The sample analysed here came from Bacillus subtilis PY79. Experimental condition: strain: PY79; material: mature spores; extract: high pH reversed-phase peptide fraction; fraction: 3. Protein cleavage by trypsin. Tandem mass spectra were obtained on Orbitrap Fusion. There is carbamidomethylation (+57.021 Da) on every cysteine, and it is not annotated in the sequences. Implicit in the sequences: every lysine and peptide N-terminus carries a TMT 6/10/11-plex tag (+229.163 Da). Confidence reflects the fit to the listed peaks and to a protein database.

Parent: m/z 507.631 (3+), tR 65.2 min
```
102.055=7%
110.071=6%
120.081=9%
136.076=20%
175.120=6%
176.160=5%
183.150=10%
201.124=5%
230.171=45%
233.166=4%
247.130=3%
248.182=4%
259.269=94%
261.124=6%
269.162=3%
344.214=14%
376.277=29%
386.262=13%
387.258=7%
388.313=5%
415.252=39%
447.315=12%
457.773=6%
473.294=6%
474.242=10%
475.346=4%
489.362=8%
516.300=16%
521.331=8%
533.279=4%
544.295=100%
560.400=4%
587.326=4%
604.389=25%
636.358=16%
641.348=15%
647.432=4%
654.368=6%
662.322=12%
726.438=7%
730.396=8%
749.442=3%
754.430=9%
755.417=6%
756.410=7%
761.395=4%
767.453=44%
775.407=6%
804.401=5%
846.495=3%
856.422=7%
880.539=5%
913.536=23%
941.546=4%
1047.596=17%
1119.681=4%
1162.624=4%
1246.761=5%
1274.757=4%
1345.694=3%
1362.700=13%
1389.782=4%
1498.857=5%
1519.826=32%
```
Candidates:
#1 NAEPIYKDL [firm, 99%]
Monoisotopic mass: 1519.8652 Da; Matched intensity: 47%; Backbone bonds with an ion: 8 of 8; Source protein: Sporulation protein YpeB (ypeB, P38490); Protein positions: 442-450; Order taken from the database: none
Identified fragments:
b3 544.295
whole tag 230.171
y4 767.453
b2 415.252
y3 604.389
imm Y 136.076
a3 516.300
int(YKD) 636.358
b4 641.348
b1 344.214
b5 754.430
a5 726.438
imm E 102.055
a2 387.258
a7 1246.761
y5 880.539
b7 1274.757
b8 1389.782
y2 247.130
int(PIYKD) 846.495
y4-18 749.442